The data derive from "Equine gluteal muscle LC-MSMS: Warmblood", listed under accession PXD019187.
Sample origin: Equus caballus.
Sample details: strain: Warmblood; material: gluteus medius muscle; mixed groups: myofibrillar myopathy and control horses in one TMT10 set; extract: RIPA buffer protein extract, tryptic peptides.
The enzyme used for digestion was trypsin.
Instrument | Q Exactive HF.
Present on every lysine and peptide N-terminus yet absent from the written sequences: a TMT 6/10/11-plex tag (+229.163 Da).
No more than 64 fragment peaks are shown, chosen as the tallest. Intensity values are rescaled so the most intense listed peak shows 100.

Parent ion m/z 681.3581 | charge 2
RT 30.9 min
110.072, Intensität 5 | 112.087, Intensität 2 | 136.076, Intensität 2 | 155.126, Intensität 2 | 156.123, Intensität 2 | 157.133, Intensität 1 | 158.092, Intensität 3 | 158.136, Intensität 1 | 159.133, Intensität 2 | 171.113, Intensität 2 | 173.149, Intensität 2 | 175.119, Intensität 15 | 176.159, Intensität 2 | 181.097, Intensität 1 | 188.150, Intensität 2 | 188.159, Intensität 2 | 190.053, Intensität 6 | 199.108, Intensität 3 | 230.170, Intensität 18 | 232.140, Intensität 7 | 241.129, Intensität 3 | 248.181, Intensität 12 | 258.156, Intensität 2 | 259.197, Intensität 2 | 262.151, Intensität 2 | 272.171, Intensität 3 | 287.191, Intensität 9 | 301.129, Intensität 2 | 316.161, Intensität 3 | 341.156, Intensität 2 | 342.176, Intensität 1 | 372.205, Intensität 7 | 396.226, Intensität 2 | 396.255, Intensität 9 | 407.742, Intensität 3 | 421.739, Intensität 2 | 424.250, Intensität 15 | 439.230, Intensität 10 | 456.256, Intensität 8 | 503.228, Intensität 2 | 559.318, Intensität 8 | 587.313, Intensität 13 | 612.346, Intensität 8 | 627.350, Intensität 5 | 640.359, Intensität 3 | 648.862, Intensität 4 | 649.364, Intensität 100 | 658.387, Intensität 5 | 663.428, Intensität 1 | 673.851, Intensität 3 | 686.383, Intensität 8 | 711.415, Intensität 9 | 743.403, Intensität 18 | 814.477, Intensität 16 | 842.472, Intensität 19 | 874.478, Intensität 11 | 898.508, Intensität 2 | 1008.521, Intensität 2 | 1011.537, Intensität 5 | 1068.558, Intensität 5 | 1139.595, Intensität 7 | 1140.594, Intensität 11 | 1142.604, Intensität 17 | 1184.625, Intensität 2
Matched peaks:
649.364	p-CH4SO²⁺
842.472	b6
743.403	b5
230.170	whole tag
814.477	a6
175.119	y1
424.250	b2
587.313	b3
874.478	y8-CH4SO
396.255	a2
711.415	y7-CH4SO
287.191	b1
456.256	y4-CH4SO
686.383	b4
612.346	y6-CH4SO
559.318	a3
372.205	b5²⁺
658.387	a4
110.072	imm H
1011.537	y9-CH4SO
158.092	y1-NH3
259.197	a1
136.076	imm Y
421.739	b6²⁺
112.087	imm R-NH3
258.156	y2-CH4SO
503.228	y4-NH3
Best match: GHYVGVPTM(+15.99)R (almost certain)
Mods: oxidation on M9; Error: -7.9 ppm; Intensity explained: 70%; Bonds covered: 7 of 9; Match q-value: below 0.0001